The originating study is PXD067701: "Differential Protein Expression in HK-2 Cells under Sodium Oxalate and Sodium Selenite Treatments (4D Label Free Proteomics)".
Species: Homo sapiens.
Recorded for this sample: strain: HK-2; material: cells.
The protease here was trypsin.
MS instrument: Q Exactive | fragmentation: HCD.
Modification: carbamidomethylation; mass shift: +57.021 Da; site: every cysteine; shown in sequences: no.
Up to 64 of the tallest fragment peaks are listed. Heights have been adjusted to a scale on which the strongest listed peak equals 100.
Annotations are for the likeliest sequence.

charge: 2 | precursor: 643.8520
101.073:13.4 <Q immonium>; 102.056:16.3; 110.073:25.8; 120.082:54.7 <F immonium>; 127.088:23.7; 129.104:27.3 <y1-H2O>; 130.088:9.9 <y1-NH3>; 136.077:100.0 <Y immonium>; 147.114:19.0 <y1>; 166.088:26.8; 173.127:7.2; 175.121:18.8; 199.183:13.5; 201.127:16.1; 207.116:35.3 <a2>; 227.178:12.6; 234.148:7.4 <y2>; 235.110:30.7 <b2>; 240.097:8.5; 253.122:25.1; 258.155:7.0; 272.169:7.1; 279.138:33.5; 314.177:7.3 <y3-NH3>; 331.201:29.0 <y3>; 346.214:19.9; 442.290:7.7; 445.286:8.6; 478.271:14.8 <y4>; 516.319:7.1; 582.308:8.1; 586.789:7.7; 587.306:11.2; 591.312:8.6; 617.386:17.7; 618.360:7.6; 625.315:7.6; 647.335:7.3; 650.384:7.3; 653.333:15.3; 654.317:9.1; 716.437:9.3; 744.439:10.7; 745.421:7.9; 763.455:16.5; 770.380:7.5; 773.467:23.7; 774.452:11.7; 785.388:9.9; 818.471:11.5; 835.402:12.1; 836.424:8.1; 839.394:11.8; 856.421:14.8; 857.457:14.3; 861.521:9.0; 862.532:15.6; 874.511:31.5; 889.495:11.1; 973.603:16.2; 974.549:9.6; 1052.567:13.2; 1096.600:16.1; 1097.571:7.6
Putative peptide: YAYALQVFPSK - high, 90%
Molecular formula: C63H91N13O16; Monoisotopic mass: 1285.6707 Da; Explained intensity: 34%; Protein match: Pre-mRNA-processing factor 6 (PRPF6, O94906); Location: 563-573; Organism: Homo sapiens; Termini: one end was not made by the enzyme; Order not shown by the fragments: Y1-A2, Y3-V7